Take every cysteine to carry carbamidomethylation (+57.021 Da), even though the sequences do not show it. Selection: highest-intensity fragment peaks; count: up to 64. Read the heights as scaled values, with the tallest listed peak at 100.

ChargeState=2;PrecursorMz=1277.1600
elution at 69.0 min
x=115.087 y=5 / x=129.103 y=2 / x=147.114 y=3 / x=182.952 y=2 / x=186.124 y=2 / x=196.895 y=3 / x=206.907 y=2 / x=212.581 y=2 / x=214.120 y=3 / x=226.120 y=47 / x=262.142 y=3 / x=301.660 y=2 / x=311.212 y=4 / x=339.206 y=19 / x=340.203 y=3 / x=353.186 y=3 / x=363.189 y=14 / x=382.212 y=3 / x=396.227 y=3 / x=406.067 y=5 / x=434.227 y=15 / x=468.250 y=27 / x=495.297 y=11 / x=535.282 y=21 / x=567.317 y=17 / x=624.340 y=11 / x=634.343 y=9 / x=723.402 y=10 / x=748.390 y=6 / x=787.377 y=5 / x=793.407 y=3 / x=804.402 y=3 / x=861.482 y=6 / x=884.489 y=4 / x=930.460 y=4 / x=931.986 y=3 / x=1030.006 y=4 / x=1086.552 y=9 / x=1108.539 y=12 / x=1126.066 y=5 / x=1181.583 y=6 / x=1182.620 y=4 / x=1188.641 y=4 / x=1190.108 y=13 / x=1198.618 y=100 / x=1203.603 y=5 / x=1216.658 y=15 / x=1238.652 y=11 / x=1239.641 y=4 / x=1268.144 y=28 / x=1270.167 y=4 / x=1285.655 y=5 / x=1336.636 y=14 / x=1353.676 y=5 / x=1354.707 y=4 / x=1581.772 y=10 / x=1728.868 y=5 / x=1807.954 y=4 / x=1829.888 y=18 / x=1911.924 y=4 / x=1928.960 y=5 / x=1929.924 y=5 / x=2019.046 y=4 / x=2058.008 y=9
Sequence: GVPQIEVTFDIDANGIVHVSAKDK picked at isotope +1 - 75% or GVPQIEVTFDIDAN(+0.98)GIVHVSAKDK - 15%
Protein match: Stress-70 protein, mitochondrial (HSPA9, P38646)
Location: 514-537
Explained peaks (top candidate): {"468.250": "internal PQIE", "339.206": "internal PQI", "567.317": "internal PQIEV", "1190.108": "y22-NH3 2+", "495.297": "b5", "624.340": "b6", "723.402": "b7", "1086.552": "b10", "1182.620": "b11-NH3", "1239.641": "y23-NH3 2+", "147.114": "y1", "262.142": "y2", "382.212": "b4", "129.103": "a2"}

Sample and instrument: Organism: Homo sapiens. The enzyme used for digestion was trypsin. Precursors were fragmented using HCD.